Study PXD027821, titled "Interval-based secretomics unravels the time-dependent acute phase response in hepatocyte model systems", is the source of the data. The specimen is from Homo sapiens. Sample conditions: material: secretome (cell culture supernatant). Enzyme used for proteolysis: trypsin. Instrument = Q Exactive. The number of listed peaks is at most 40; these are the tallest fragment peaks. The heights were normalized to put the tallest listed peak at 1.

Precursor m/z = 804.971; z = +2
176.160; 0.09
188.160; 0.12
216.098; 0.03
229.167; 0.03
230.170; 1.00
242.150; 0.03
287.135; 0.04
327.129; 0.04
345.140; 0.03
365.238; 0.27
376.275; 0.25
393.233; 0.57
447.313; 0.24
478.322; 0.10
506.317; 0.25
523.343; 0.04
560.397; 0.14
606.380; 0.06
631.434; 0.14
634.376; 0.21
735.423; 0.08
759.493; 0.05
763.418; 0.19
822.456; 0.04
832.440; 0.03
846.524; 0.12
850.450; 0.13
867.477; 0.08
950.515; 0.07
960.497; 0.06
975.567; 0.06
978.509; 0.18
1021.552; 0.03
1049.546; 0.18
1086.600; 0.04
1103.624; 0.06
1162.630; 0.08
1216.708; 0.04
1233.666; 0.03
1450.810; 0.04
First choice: [+229.1629]-YIQESQALAK[+229.1629]
Conf.: 0.99
PTMs: a TMT 6/10/11-plex tag on the N-terminus and a TMT 6/10/11-plex tag on K10
Formula: C67[13C]8H123N15[15N]2O21
Bond coverage: 9 of 9
Protein: Alpha-fetoprotein (AFP, P02771)
Protein positions: 404-413
Stretches of unproven order: none
Labelled peaks: 376.275 y1+, 447.313 y2+, 560.397 y3+, 631.434 y4+, 759.493 y5+, 846.524 y6+, 975.567 y7+, 1103.624 y8+, 1216.708 y9+, 393.233 b1+, 506.317 b2+, 634.376 b3+, 763.418 b4+, 850.450 b5+, 978.509 b6+, 1049.546 b7+, 1162.630 b8+, 1233.666 b9+, 1086.600 y8-NH3+, 832.440 b5-H2O+, 960.497 b6-H2O+, 365.238 a1+, 478.322 a2+, 606.380 a3+, 735.423 a4+, 822.456 a5+, 950.515 a6+, 1021.552 a7+, 216.098 internal SQ, 242.150 internal IQ, 287.135 internal SQA, 327.129 internal QES-H2O, 345.140 internal QES, 230.170 tag ion